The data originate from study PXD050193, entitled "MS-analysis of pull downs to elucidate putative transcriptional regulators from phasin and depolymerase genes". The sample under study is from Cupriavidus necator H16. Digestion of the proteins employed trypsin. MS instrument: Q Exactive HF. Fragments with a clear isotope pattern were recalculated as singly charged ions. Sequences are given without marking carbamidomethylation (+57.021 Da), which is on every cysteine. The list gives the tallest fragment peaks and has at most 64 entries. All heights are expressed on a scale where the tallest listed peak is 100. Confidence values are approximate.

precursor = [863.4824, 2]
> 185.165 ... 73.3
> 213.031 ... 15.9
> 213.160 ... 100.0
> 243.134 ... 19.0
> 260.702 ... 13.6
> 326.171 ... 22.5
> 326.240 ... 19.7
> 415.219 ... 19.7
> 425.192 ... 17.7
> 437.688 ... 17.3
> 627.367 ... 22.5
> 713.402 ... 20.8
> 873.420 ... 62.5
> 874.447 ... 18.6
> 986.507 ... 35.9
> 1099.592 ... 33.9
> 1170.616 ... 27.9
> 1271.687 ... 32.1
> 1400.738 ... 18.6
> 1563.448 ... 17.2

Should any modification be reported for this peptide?
No modification to report.

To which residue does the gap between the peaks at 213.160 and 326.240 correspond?
The gap comes to 113.080. The residue that fits is leucine or isoleucine (L/I), residue mass 113.084.

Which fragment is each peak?
713.40 is y6; 873.42 is y7 +C; 986.51 is y8 +I; 1099.59 is y9 +L; 1170.62 is y10 +A; 1271.69 is y11 +T; 1400.74 is y12 +E; 213.16 is b2 +IV; 326.24 is b3 +L; 627.37 is b6 +ETA; 185.17 is a2; 243.13 is internal LE; 415.22 is internal LETA

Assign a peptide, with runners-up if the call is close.
* IVLETALICAQEPLR | near certain

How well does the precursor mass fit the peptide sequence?
From the calculated m/z, 863.4820, an error of +0.4 ppm follows.

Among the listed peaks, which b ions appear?
b2, b3 and b6.